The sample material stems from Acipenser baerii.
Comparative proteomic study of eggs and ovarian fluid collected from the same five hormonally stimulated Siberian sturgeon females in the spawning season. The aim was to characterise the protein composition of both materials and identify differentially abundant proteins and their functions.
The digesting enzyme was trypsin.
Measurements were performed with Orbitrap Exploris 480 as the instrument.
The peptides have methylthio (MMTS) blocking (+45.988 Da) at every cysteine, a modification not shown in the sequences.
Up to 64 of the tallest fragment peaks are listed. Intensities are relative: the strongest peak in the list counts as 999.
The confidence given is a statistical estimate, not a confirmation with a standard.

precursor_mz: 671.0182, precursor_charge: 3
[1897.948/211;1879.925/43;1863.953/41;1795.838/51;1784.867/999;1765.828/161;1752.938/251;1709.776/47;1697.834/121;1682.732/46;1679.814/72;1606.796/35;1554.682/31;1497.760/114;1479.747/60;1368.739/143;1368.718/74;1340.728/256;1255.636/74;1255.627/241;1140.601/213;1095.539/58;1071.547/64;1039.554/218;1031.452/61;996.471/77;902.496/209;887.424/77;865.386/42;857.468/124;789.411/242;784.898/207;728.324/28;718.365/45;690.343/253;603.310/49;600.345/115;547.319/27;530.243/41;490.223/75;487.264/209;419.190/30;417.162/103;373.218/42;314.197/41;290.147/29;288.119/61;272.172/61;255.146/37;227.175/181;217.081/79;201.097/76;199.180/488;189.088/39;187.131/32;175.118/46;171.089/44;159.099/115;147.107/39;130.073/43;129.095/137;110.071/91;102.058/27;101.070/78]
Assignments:
mz,ion
110.071,imm. H
189.088,int(SE-CO)
199.180,a2
217.081,int(SE)
227.175,b2
288.119,int(SEA)
290.147,y2
417.162,int(SEAE)
419.190,y3
490.223,y4
603.310,y5
690.343,y6
784.898,y14 2+
789.411,y7
902.496,y8
1039.554,y9
1140.601,y10
1255.627,y11
1368.718,y12
1479.747,y13-H2O
1497.760,y13
1679.814,y15-H2O
1697.834,y15
1784.867,y16
1879.925,y17-H2O
1897.948,y17
Proposed peptide: ILSEAEIDTHLVSLAERD [0.99]
Molecular formula: C86H143N23O32; Explained intensity: 61%; Protein: Proteasome subunit alpha type (EOD39_21787, A0A444URS2); Location: 229-246; Observed mass: 2010.033 Da; Order not shown by the fragments: R17-D18